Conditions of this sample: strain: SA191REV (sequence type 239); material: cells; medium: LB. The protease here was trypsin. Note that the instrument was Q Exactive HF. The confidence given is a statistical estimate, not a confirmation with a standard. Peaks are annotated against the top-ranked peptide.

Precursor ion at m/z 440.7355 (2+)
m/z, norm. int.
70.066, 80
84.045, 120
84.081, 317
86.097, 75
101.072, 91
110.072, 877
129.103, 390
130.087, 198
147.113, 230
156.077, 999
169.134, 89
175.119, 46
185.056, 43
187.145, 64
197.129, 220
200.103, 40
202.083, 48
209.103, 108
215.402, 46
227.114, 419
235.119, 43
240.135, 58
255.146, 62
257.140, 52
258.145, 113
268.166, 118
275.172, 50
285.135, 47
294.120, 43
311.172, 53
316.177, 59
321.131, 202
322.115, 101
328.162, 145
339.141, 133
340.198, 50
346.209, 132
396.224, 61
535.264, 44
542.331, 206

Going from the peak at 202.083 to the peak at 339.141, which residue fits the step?
Peak-to-peak difference 137.058; matches histidine (H), residue mass 137.059.

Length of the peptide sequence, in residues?
Residues: 8.

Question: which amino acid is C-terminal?
K, lysine.

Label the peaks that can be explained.
147.11 y1 +K, 275.17 y2 +Q, 346.21 y3 +A, 542.33 y5 +PV, 340.20 y6++ +H, 202.08 b2 +SN, 339.14 b3 +H, 535.26 b5 +PV, 129.10 y1-H2O, 130.09 y1-NH3, 258.15 y2-NH3, 185.06 b2-NH3, 321.13 b3-H2O, 322.12 b3-NH3, 268.17 int. PVA, 396.22 int. PVAQ, 70.07 imm(P), 84.05 imm(Q-NH3), 84.08 imm(K-NH3), 101.07 imm(Q), 110.07 imm(H)

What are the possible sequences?
SNHPVAQK (prob. 99%)

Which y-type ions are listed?
y1, y2, y3, y5 and y6.

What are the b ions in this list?
b2, b3 and b5.

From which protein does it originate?
DUF1398 domain-containing protein (ACR79_09230, A0A0D3Q494), residues 61 to 68 (not unique: other genes encoding it, 3).